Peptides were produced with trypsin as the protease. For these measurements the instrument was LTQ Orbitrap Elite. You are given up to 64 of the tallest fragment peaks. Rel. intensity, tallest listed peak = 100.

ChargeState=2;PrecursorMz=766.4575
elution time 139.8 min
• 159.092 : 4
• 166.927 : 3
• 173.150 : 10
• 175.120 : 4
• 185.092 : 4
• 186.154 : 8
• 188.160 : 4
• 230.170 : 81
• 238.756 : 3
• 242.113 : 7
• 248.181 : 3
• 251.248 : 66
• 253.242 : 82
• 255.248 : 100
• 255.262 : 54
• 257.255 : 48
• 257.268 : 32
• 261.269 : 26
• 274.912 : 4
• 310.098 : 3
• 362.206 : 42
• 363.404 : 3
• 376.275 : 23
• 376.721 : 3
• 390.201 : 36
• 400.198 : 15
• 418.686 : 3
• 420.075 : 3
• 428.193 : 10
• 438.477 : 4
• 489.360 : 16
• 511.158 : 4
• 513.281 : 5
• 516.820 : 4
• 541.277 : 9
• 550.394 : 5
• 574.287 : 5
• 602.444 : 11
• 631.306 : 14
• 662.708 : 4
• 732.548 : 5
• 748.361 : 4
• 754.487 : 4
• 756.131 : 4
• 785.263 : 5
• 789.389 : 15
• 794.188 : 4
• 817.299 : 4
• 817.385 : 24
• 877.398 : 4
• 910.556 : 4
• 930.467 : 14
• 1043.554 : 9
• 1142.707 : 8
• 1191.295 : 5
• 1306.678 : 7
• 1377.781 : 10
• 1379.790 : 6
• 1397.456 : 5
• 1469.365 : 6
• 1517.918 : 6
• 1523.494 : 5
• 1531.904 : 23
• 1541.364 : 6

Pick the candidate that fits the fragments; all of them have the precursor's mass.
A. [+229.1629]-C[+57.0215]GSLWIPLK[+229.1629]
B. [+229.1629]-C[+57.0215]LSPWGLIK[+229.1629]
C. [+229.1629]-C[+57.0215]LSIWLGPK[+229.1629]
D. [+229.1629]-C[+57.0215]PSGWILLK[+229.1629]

Choice D, [+229.1629]-C[+57.0215]PSGWILLK[+229.1629].

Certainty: 0.99
Peak labels: y1 at 376.275; y2 at 489.360; y3 at 602.444; y8 at 1142.707; b1 at 390.201; b3 at 574.287; b4 at 631.306; b5 at 817.385; b6 at 930.467; b7 at 1043.554; a1 at 362.206; a5 at 789.389; p at 1531.904; int PSG at 242.113; int PSGW at 428.193; int PSGWI at 541.277; Imm-W at 159.092; intact tag at 230.170